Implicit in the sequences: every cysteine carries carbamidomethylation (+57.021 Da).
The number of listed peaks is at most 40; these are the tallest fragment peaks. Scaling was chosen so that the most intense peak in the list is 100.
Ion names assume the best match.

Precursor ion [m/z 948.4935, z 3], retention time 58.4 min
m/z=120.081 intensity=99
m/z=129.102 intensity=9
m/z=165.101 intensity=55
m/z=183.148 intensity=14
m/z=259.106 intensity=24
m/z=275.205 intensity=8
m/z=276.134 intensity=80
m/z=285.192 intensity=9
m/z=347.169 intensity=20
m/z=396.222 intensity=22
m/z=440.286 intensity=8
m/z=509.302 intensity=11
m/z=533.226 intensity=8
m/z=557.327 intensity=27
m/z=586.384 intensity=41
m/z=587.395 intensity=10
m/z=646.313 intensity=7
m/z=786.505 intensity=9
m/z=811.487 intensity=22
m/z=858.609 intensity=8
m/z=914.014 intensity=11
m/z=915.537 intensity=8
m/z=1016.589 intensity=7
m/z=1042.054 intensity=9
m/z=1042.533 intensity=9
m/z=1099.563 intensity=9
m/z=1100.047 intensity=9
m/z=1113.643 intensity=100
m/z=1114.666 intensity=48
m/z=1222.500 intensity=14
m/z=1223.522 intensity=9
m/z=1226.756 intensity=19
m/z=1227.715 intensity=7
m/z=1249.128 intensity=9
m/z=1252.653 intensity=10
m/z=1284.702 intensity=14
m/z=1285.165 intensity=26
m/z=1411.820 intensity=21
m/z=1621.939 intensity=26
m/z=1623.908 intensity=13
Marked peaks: 275.205 -> y2 +KK; 586.384 -> y5 +PTL; 786.505 -> y7 +SL; 915.537 -> y8 +E; 1016.589 -> y9 +T; 1113.643 -> y10 +P; 557.327 -> y10^2+; 1226.756 -> y11 +L; 1411.820 -> y13 +GQ; 1621.939 -> y15 +PL; 811.487 -> y15^2+; 1042.054 -> y19^2+; 1099.563 -> y20^2+ +D; 1249.128 -> y23^2+ +GEL; 276.134 -> b2 +FQ; 347.169 -> b3 +A; 533.226 -> b5 +GE; 646.313 -> b6 +L; 1222.500 -> b11; 129.102 -> y1-H2O; 285.192 -> y5-NH3^2+; 259.106 -> b2-NH3; 396.222 -> internal-PLGQ; 440.286 -> internal-PTLK; 509.302 -> internal-PLGQL; 120.081 -> imm. F
Best candidate: FQAGELDWAGM(ox)PLGQLPTESLPTLKK
Conf.: 98%
Monoisotopic mass: 2842.4575 Da
Error: +0.4 ppm
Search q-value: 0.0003
Protein match: Oligopeptide-binding protein OppA (oppA, P24141)
Organism: Bacillus subtilis
Observed mass: 2842.459 Da
Stretches of unproven order: F1-Q2, G4-E5, W8-M11, P12-L13, G14-Q15, S20-L21, P22-L24

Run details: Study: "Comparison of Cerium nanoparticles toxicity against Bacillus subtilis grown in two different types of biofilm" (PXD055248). The origin of the sample is Bacillus subtilis. Conditions of this sample: strain: NCIB3610. The peptides result from digestion with trypsin. The peptides were measured on Q Exactive.